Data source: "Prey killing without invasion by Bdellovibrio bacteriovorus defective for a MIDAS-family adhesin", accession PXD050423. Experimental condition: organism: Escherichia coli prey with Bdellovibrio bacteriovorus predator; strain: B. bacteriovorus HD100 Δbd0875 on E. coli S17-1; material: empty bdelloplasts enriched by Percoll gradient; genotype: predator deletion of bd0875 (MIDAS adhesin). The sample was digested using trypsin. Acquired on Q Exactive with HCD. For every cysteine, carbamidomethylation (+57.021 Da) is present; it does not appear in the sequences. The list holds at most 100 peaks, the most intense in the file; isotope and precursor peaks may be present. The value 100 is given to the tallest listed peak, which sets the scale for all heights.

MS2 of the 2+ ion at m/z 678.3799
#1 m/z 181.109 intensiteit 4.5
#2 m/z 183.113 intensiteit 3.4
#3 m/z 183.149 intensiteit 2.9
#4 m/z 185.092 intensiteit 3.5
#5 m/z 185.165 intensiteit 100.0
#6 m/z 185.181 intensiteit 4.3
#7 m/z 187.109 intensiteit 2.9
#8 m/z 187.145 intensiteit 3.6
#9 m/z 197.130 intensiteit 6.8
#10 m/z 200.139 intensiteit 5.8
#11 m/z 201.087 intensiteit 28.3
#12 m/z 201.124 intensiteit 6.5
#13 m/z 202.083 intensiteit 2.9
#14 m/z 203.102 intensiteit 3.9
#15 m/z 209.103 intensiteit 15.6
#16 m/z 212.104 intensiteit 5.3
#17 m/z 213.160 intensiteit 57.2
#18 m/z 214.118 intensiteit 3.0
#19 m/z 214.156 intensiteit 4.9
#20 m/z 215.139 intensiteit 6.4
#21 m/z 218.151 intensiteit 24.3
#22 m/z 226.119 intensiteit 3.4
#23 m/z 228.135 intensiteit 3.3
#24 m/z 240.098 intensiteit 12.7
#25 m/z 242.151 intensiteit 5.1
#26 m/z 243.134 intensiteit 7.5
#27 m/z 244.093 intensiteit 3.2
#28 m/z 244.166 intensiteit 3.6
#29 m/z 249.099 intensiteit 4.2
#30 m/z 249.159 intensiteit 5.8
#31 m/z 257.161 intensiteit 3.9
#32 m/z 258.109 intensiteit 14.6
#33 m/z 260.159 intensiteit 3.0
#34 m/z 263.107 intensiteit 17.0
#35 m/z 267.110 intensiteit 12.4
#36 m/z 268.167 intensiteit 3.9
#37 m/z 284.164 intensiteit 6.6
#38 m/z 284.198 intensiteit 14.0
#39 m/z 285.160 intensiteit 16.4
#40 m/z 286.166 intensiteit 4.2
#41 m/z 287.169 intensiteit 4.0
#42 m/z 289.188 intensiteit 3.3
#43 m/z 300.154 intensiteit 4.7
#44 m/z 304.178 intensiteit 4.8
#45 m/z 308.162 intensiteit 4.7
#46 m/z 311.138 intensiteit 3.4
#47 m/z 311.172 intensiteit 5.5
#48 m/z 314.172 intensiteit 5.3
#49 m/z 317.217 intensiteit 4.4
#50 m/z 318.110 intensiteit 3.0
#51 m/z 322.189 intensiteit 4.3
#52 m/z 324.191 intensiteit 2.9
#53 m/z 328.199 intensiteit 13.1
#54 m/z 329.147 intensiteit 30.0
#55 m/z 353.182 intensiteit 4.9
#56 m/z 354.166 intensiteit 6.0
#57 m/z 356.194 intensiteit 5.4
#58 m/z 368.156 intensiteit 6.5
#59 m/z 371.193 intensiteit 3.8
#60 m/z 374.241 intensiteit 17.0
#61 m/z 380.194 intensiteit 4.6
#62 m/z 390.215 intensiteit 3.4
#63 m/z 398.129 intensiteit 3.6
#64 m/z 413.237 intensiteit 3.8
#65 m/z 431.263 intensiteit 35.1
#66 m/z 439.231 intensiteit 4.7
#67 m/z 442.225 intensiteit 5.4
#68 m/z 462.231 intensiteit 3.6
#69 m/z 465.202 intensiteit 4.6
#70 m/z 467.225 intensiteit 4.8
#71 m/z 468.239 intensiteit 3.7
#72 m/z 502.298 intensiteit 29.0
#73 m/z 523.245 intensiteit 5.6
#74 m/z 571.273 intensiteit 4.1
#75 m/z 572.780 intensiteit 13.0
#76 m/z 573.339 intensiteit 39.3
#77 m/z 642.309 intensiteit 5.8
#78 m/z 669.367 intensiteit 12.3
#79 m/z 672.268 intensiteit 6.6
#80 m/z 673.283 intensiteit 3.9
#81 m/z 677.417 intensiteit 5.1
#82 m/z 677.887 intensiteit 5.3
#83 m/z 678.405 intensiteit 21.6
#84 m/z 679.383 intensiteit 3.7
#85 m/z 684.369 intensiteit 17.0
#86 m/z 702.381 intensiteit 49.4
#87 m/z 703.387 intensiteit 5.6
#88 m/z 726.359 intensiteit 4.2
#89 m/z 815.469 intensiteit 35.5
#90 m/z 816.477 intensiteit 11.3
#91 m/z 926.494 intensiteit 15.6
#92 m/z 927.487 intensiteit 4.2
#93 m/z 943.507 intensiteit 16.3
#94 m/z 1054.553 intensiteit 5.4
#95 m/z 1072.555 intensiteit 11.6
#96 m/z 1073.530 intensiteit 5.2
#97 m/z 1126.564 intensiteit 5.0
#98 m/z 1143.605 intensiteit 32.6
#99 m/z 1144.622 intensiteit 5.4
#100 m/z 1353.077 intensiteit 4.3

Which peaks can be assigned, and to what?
{"218.151": "y2", "317.217": "y3", "374.241": "y4", "431.263": "y5", "502.298": "y6", "573.339": "y7", "702.381": "y8", "815.469": "y9", "1072.555": "y11", "1143.605": "y12", "213.160": "b2", "284.198": "b3", "413.237": "b4", "200.139": "y2-H2O", "201.124": "y2-NH3", "684.369": "y8-H2O", "926.494": "y10-NH3", "1054.553": "y11-H2O", "1126.564": "y12-NH3", "185.165": "a2", "669.367": "prec-H2O^2", "201.087": "internal-AE", "214.118": "internal-GGV", "214.156": "internal-QI-CO", "215.139": "internal-IE-CO", "228.135": "internal-GVA", "240.098": "internal-EQ-H2O", "242.151": "internal-QI", "243.134": "internal-IE", "258.109": "internal-EQ", "300.154": "internal-VAE", "311.138": "internal-AEQ-H2O", "314.172": "internal-IEA", "329.147": "internal-AEQ", "353.182": "internal-EQI-H2O", "371.193": "internal-EQI", "703.387": "y8 M+1", "816.477": "y9 M+1"}

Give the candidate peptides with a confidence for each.
LVAEQIEAAGGVAK - firm, 99%

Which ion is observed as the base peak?
m/z 185.165 corresponds to a2, i.e. the first 2 residues (LV), charge 1+, minus CO.